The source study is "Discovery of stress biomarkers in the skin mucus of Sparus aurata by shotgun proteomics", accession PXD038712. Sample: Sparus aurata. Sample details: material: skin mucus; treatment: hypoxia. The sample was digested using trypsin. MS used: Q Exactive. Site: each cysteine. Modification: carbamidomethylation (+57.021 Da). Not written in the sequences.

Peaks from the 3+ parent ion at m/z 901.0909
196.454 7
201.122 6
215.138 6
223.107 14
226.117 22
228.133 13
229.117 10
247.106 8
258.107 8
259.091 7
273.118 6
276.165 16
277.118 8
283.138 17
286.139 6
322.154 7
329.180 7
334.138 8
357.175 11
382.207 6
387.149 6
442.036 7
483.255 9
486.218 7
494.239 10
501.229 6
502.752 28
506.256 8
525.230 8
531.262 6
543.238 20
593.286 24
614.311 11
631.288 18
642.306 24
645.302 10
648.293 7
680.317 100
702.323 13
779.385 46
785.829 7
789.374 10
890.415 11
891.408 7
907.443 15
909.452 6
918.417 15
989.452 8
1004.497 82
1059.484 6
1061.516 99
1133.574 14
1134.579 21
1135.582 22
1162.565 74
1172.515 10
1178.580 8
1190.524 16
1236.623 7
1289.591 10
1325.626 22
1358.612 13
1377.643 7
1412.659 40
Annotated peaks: 276.165 [y2 +TR], 506.256 [y4 +TE], 593.286 [y5 +S], 680.317 [y6 +S], 779.385 [y7 +V], 907.443 [y8 +Q], 1004.497 [y9 +P], 502.752 [y9^2], 1061.516 [y10 +G], 531.262 [y10^2], 1162.565 [y11 +T], 1325.626 [y12 +Y], 1412.659 [y13 +S], 228.133 [b3 +VGA], 357.175 [b4 +E], 486.218 [b5 +E], 543.238 [b6 +G], 642.306 [b7 +V], 789.374 [b8 +F], 918.417 [b9 +E], 989.452 [b10 +A], 1190.524 [b12 +SN], 1289.591 [b13 +V], 890.415 [y8-NH3], 494.239 [y9-NH3^2], 525.230 [b6-H2O], 1172.515 [b12-H2O], 1358.612 [b14-H2O], 329.180 [a4], 614.311 [a7], 226.117 [int(PQ)], 258.107 [int(GAE)], 259.091 [int(EE)], 273.118 [int(ASN)], 277.118 [int(FE)], 283.138 [int(GPQ)], 286.139 [int(EGV)], 382.207 [int(GPQV)], 387.149 [int(GAEE)]
Ranking:
#1 VGAEEGVFEASNVSYTGPQVSSTETR (almost certain, 99%)
Molecular formula: C114H177N31O45; Monoisotopic mass: 2700.2515 Da; Mass error: -0.2 ppm; Protein: AHNAK nucleoprotein (AHNAK, A0A671VWS5); Protein's organism: Sparus aurata; Order not fixed by the main ion series: V1-A3, S11-N12, T23-E24, T25-R26